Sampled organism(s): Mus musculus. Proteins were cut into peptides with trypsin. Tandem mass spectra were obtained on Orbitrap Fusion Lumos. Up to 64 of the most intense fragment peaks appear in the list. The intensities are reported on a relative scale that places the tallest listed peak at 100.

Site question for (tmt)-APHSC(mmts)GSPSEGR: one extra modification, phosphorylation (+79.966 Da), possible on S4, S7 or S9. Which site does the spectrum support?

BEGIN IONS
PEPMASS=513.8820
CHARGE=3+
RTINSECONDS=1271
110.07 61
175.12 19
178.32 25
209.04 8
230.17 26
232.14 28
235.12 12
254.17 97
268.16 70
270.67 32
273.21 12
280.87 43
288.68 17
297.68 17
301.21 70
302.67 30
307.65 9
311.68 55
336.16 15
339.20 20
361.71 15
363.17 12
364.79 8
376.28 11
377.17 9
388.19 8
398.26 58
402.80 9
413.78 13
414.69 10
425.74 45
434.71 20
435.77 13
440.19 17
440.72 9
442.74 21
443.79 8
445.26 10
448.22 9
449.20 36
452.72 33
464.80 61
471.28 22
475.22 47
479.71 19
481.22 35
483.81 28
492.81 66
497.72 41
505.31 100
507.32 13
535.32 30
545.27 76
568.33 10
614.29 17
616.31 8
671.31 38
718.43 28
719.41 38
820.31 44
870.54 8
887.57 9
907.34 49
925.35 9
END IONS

Assigned site S7: (tmt)-APHSC(mmts)GS(ph)PSEGR. Ion evidence (y4 at 448.22 and y5 at 545.27) fits S7, not S9. Fits S7, not S4: b4++ at 311.68 and b6++ at 414.69.

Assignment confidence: 0.99
Ions assigned: {"175.12": "y1", "232.14": "y2", "448.22": "y4", "545.27": "y5", "301.21": "b1", "398.26": "b2", "535.32": "b3", "268.16": "b3++", "311.68": "b4++", "414.69": "b6++", "614.29": "y6-H3PO4", "307.65": "y6-H3PO4++", "671.31": "y7-H3PO4", "336.16": "y7-H3PO4++", "820.31": "y8-H3PO4", "907.34": "y9-H3PO4", "302.67": "b4-H2O++", "377.17": "b5-H2O++", "449.20": "b7-H3PO4++", "497.72": "b8-H3PO4++", "273.21": "a1", "507.32": "a3", "481.22": "prec-H3PO4+++", "235.12": "int. PH", "110.07": "immonium H", "230.17": "intact tag"}